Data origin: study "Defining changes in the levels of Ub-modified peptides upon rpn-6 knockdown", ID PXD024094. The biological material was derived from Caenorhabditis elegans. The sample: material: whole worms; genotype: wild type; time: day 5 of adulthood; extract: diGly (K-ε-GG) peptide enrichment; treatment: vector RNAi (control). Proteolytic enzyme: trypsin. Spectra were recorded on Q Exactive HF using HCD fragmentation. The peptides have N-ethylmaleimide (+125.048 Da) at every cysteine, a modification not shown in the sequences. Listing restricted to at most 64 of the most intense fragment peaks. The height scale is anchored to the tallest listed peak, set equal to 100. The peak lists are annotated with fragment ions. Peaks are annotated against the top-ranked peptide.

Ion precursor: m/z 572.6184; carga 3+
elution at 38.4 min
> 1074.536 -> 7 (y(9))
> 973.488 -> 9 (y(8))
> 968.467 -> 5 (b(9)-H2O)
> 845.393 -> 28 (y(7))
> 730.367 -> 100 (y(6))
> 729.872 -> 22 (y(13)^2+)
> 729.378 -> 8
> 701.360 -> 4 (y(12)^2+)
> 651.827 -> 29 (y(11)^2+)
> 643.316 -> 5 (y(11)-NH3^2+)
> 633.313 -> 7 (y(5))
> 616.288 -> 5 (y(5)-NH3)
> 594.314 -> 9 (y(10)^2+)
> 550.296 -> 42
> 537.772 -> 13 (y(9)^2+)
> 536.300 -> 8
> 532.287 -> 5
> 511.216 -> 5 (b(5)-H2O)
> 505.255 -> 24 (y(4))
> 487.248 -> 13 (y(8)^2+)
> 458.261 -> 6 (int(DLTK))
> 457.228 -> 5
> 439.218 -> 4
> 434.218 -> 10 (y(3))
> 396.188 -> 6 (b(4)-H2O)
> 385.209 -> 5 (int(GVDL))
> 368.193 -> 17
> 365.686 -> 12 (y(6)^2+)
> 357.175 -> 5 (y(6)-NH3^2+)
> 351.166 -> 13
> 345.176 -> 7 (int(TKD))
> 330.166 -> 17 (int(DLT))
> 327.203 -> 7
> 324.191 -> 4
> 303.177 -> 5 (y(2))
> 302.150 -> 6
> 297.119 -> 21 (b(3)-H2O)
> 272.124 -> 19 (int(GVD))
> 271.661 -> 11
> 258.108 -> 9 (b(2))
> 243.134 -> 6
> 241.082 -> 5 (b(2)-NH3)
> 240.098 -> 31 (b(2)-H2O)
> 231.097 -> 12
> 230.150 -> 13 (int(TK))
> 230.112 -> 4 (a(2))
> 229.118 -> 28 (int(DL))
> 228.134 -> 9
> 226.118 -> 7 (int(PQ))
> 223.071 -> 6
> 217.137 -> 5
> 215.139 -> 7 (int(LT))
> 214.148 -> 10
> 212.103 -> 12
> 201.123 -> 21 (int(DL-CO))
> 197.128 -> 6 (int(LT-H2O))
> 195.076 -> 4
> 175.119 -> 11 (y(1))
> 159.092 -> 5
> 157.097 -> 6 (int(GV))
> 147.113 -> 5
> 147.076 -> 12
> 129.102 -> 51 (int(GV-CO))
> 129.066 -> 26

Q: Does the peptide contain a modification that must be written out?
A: No modifications to list.

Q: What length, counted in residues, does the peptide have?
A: 15 residues in total.

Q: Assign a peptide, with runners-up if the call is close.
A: EQGVDLTKDPQAMQR (99%)

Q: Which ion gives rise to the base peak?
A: The signal at m/z 730.367 corresponds to y(6), namely the last 6 residues (PQAMQR), charge 1+.

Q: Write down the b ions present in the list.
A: b2.

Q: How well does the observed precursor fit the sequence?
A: +1.5 ppm, based on a calculated m/z of 572.6176.